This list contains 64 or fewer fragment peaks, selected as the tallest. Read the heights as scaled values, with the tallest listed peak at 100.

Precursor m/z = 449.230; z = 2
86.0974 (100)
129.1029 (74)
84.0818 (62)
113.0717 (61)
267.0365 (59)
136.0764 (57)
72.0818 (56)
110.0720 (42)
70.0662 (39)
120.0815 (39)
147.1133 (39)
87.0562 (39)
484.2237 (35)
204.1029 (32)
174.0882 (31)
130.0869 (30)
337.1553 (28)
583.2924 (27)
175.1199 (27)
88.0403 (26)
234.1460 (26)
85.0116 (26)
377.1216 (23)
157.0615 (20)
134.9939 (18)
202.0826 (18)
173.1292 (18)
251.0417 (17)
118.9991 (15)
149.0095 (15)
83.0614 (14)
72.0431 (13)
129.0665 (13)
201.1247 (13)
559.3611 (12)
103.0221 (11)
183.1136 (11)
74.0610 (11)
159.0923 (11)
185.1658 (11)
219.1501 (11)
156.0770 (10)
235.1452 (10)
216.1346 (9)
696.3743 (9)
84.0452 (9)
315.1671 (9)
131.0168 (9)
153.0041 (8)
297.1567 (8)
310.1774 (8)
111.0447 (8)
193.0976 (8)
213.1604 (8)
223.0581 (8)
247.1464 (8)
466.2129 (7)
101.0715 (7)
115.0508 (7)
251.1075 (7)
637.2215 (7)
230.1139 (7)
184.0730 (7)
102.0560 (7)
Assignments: [(147.1133, "y1"), (234.1460, "y2"), (337.1553, "y3"), (484.2237, "y4"), (583.2924, "y5"), (696.3743, "y6"), (202.0826, "b2"), (315.1671, "b3"), (129.1029, "y1-H2O"), (130.0869, "y1-NH3"), (216.1346, "y2-H2O"), (466.2129, "y4-H2O"), (184.0730, "b2-H2O"), (297.1567, "b3-H2O"), (87.0562, "a1"), (174.0882, "a2"), (72.0818, "immonium V"), (84.0818, "immonium K-NH3"), (86.0974, "immonium L/I"), (120.0815, "immonium F")]
ID: NSLVFCSK
Confidence in the match: near certain
Modified residues: none; Monoisotopic mass: 896.4426 Da; Explained intensity: 46%; Protein match: Putative PQQ biosynthesis protein C (pqqC, Q1PYI1); Neutral mass: 896.445 Da; Residues the ladder does not order: N1-S2

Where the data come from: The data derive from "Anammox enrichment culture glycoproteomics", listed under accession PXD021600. Species listed for the study: Candidatus Kuenenia stuttgartensis and Candidatus Brocadia sapporoensis. The study characterises the surface-layer protein glycosylation of anammox bacteria, mainly Ca. Kuenenia stuttgartiensis, using a new untargeted glycoproteomics approach that bins glycan masses from high-resolution shotgun proteomics data. Enrichment culture biomass and a gel-isolated putative surface-layer protein of Ca. Brocadia sapporoensis were analysed. Sample details: material: enrichment culture biomass. Protease: trypsin. The instrument was Q Exactive, and the fragmentation method was HCD.